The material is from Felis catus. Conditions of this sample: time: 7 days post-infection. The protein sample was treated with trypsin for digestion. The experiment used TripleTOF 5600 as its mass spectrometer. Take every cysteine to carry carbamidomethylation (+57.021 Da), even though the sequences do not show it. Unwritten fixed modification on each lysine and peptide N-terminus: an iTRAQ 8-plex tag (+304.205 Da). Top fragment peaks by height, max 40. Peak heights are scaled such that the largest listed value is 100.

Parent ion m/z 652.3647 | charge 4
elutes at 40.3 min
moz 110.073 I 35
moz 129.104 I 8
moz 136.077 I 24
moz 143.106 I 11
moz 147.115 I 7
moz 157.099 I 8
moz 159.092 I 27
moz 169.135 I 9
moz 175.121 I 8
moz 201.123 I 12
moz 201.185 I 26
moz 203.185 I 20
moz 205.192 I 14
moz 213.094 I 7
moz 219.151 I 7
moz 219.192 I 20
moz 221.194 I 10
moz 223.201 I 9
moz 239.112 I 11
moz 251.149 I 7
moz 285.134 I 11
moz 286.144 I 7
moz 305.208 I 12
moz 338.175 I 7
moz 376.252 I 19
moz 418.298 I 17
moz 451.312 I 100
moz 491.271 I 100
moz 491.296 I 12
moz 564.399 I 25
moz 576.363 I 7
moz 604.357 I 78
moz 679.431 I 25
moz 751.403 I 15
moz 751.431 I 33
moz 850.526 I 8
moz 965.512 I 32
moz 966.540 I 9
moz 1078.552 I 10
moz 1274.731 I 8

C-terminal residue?
That is lysine (K).

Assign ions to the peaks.
451.312 (y1 +K); 564.399 (y2 +I); 679.431 (y3 +D); 376.252 (b1 +A); 491.271 (b2 +D); 604.357 (b3 +I); 751.431 (b4 +F); 965.512 (b6 +VD); 1274.731 (b9 +PVL); 1078.552 (b17 2+); 576.363 (a3); 239.112 (HT internal); 251.149 (LH internal); 110.073 (immonium H)

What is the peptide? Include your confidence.
ADIFVDPVLHTACALDIK (prob. 0.99)